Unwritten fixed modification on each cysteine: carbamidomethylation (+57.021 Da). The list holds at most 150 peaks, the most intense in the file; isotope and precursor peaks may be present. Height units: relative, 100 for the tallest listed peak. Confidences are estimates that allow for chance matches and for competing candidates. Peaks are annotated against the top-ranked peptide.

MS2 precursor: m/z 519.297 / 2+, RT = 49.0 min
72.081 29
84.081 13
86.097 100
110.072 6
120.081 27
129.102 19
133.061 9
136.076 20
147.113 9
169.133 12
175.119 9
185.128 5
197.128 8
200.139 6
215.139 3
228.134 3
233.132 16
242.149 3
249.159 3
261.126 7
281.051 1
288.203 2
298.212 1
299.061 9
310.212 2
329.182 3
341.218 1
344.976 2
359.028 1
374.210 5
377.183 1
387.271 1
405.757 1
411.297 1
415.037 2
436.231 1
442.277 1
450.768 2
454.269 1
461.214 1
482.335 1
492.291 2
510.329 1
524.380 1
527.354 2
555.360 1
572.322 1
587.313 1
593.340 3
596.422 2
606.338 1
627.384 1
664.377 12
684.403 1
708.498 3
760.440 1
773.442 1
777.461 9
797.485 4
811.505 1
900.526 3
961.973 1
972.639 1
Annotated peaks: imm L/I = 86.097, imm F = 120.081, y1 = 175.119, internal-LA = 185.128, b2-CH4SO = 197.128, a2 = 233.132, b2 = 261.126, y2 = 288.203, internal-LLA = 298.212, b3-CH4SO = 310.212, b3 = 374.210, internal-ATGF = 377.183, y4 = 492.291, y5 = 593.340, y6 = 664.377, y7-NH3 = 760.440, y7 = 777.461
Sequence: M[Oxidation]LLATGFLR - 0.99
PTMs: oxidation on M1 | Cleavages seen: 6 of 8 | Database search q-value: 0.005 | Neutral mass: 1036.579 Da

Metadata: Digestion enzyme: trypsin. Measured on Q Exactive HF.